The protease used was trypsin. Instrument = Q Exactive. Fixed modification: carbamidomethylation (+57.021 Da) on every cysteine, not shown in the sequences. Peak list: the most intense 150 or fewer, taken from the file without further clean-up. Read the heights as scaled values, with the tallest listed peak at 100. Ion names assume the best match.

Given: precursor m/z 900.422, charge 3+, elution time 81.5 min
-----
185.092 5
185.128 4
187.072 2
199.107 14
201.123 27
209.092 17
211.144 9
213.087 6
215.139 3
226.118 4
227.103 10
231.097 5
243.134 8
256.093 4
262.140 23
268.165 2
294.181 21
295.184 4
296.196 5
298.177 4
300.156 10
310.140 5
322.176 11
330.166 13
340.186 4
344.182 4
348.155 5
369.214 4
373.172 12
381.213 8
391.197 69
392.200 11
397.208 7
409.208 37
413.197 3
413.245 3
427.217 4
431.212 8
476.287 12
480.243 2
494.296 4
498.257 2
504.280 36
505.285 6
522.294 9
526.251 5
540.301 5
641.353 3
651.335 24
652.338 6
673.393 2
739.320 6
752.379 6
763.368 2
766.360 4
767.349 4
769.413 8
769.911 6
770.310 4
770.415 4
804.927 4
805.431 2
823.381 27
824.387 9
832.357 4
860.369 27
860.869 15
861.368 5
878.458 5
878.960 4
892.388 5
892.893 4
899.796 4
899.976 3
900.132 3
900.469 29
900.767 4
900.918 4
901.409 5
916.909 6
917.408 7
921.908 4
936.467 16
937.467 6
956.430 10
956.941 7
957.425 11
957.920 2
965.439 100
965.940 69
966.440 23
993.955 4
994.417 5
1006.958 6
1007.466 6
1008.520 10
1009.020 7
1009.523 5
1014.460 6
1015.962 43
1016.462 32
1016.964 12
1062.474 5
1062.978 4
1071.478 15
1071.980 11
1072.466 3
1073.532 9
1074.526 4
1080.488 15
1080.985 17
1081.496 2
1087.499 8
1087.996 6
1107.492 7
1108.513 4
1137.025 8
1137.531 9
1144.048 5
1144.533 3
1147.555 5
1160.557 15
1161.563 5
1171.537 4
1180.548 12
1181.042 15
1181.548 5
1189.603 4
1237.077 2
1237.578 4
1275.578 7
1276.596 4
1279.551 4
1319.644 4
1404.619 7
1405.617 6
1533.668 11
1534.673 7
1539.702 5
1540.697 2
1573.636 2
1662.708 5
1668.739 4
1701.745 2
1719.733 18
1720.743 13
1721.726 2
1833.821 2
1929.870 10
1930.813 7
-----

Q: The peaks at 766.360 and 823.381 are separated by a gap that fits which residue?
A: Observed difference: 57.021. Matching residue: glycine (G). Residue mass: 57.021.

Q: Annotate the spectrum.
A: 965.439 is y17²⁺ | 965.940 is y17²⁺ M+1 | 1015.962 is y18²⁺ | 409.208 is b4-H2O | 1016.462 is y18²⁺ M+1 | 201.123 is int. IS | 860.369 is y15²⁺ | 823.381 is y7 | 651.335 is y5 | 262.140 is y2 | 966.440 is y17²⁺ M+2 | 1719.733 is y15 | 209.092 is b2-H2O | 1080.985 is y19²⁺ M+1 | 936.467 is y8 | 1071.478 is y19-H2O²⁺ | 1080.488 is y19²⁺ | 860.869 is y15²⁺ M+1 | 1160.557 is y10 | 1181.042 is y21²⁺ M+1 | 199.107 is a2 | 1720.743 is y15 M+1 | 330.166 is int. SLE | 1180.548 is y21²⁺ | 373.172 is y3-H2O | 1016.964 is y18²⁺ M+2 | 1071.980 is y19-H2O²⁺ M+1 | 1533.668 is y13 | 322.176 is b3-H2O | 227.103 is b2 | 956.430 is y17-H2O²⁺ | 300.156 is int. IGE | 1929.870 is y17 | 1073.532 is y9 | 824.387 is y7 M+1 | 211.144 is int. PI | 1137.531 is y20²⁺ M+1 | 522.294 is b5-H2O | 243.134 is int. LE | 1137.025 is y20²⁺ | 431.212 is int. SLET | 397.208 is int. PIGE | 1534.673 is y13 M+1 | 1404.619 is y12 | 1275.578 is y11 | 917.408 is y16²⁺ M+1 | 1405.617 is y12 M+1 | 752.379 is b7-H2O | 1006.958 is y18-H2O²⁺ | 916.909 is y16²⁺ | 1007.466 is y18-H2O²⁺ M+1 | 213.087 is int. ET-H2O | 652.338 is y5 M+1 | 937.467 is y8 M+1 | 540.301 is b5 | 1161.563 is y10 M+1 | 231.097 is int. ET | 1181.548 is y21²⁺ M+2 | 861.368 is y15²⁺ M+2 | 1539.702 is b14 | 526.251 is int. PIGEE | 1662.708 is y14 | 1171.537 is y21-H2O²⁺ | 369.214 is int. TPIG | 766.360 is y6 | 427.217 is b4 | 1237.578 is y22²⁺ M+1 | 344.182 is int. LET | 298.177 is int. PIS | 1074.526 is y9 M+1 | 340.186 is b3 | 215.139 is int. LE-CO | 641.353 is int. PISLET | 1237.077 is y22²⁺ | 187.072 is int. GE | 268.165 is int. PIG | 1081.496 is y19²⁺ M+2 | 1540.697 is b14 M+1

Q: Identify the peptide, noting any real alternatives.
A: {"EPISLETPIGEEEDSHLGDFIEDK": "high"}

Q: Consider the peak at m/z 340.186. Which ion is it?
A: The peak at m/z 340.186 is b3: the first 3 residues (EPI), charge 1+.

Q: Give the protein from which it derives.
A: RNA polymerase sigma factor RpoD (rpoD, P17531), residues 598 to 621; it is shared, with other genes numbering 1.